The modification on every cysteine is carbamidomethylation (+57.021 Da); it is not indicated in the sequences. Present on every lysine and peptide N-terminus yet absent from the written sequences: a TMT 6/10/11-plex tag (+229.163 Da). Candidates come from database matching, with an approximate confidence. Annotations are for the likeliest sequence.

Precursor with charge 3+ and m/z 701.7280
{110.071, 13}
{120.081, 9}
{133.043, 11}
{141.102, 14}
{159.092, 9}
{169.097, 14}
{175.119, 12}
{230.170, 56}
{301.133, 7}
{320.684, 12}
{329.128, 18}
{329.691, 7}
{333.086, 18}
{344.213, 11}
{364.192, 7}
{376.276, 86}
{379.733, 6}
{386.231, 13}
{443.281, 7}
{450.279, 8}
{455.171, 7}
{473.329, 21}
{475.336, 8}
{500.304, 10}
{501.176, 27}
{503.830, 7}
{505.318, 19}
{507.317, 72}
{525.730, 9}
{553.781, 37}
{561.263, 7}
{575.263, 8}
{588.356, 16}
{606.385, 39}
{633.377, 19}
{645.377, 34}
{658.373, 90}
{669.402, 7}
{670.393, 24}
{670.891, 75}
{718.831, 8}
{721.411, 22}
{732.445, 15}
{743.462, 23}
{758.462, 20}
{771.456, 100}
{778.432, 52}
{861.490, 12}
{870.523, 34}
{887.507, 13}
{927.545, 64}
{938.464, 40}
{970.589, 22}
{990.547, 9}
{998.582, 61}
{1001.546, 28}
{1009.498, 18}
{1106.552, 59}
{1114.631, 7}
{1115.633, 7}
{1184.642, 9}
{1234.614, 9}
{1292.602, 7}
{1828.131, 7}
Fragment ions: 376.276 (y1 +K), 505.318 (y2 +E), 633.377 (y3 +Q), 732.445 (y4 +V), 861.490 (y5 +E), 588.356 (b4), 645.377 (b5 +G), 758.462 (b6 +I), 887.507 (b7 +E), 1001.546 (b8 +N), 1114.631 (b9 +I), 230.170 (whole tag), 1115.633 (b9 isotope)
Proposed peptides:
1) SSAIGIENIQEVQEK - 99%
Modifications: only the fixed ones
Monoisotopic mass: 2102.1625 Da
Intensity explained: 22%
Bond coverage: 11 of 14
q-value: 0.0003
Measured neutral mass: 2102.162 Da
Order not fixed by the main ion series: S1-I4
Apparently also in the isolation window: NVGTGLVGAPACGDVMK [z=3] - 443.281 (b2), 500.304 (b3), 507.317 (y2), 606.385 (y3), 658.373 (b5), 721.411 (y4), 771.456 (b6), 778.432 (y5), 870.523 (b7), 927.545 (b8), 938.464 (y6), 998.582 (b9), 1009.498 (y7), 1106.552 (y8), 1234.614 (y10)

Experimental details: The biological source of the sample is Felis catus. Experimental condition: material: kidney medulla. Cleaved with trypsin. Spectra were acquired on Orbitrap Fusion Lumos.